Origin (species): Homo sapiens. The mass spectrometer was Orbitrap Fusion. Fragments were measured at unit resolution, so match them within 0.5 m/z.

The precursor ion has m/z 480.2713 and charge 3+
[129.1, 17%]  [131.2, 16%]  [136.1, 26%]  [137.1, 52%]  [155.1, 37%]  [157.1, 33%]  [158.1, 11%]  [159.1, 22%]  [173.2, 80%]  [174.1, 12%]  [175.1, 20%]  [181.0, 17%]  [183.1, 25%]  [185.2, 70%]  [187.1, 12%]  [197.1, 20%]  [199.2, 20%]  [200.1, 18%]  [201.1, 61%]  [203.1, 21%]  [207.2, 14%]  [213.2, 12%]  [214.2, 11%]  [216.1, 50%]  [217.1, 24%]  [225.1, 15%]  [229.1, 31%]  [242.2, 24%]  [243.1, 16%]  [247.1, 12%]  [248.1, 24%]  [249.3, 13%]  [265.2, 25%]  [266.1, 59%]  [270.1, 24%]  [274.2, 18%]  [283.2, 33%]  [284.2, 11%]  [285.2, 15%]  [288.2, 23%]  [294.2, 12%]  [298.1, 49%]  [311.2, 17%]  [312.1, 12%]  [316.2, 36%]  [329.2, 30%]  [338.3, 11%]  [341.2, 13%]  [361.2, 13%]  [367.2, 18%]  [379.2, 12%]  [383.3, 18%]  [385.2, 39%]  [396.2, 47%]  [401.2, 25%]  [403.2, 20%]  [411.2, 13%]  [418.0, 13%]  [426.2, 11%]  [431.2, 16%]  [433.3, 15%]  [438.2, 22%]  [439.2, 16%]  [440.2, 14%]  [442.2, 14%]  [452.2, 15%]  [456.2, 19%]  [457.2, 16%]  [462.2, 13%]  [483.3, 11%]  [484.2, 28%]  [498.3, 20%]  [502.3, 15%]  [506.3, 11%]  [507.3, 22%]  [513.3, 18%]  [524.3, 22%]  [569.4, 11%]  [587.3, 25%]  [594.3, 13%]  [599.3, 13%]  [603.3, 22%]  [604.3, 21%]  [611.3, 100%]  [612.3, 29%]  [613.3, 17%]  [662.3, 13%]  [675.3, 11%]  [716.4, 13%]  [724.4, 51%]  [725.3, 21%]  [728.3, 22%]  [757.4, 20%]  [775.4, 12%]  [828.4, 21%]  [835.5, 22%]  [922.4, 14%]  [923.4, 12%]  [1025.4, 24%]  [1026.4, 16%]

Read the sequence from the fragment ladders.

For the precursor at m/z 480.2713 in charge state 3+, the neutral mass is 1437.792 Da.

For the y series, read from the C-terminus and start from water plus a proton (19.018):
y 155.1: +136.1 = an unassigned stretch
y 283.2: +128.1 = K/Q
y 396.2: +113.0 = L/I
y 524.3: +128.1 = K/Q
y 611.3: +87.0 = S
y 724.4: +113.1 = L/I
Going from the last y ion to the whole peptide (MH+): 714.4 = an unassigned stretch

b ladder from the N-terminus, baseline proton = 1.007:
b2 229.1: +228.1 = a gap, perhaps D + L/I, or E + V, or M + P, or N + N
b3 316.2: +87.1 = S
b 587.3: +271.1 = a gap, perhaps D + R
b 828.4: +241.1 = a gap, perhaps K/Q + L/I

b 587.3 plus y 724.4 differs from the neutral mass plus two protons by 128.1 = K/Q

So far the sequence reads [228.1 Da]S[271.1 Da](K/Q)LS(K/Q)L(K/Q)[136.1 Da], with masses in place of the unread parts. Leu and Ile weigh the same, so both are written L.

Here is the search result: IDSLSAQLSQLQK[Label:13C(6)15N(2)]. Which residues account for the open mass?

The gap of 228.1 is ID, calculated 228.111.
The gap of 271.1 is LSA, calculated 271.153.
The gap of 136.1 is K[Label:13C(6)15N(2)], calculated 136.109.
The peptide's calculated mass is 1437.792 Da.

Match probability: 99%
Annotation:
611.3 → y5
201.1 → a2
266.1 → y2-17
137.1 → y1-18
724.4 → y6
298.1 → b3-18
396.2 → y3
155.1 → y1
316.2 → b3
283.2 → y2
229.1 → b2
612.3 → y5 13C
587.3 → b6
265.2 → y2-18
401.2 → a4
288.2 → a3
524.3 → y4
507.3 → y4-17
725.3 → y6 13C
828.4 → b8
498.3 → b5-18
411.2 → b4-18
594.3 → y5-17
462.2 → y8^2
379.2 → y3-17
294.2 → b6^2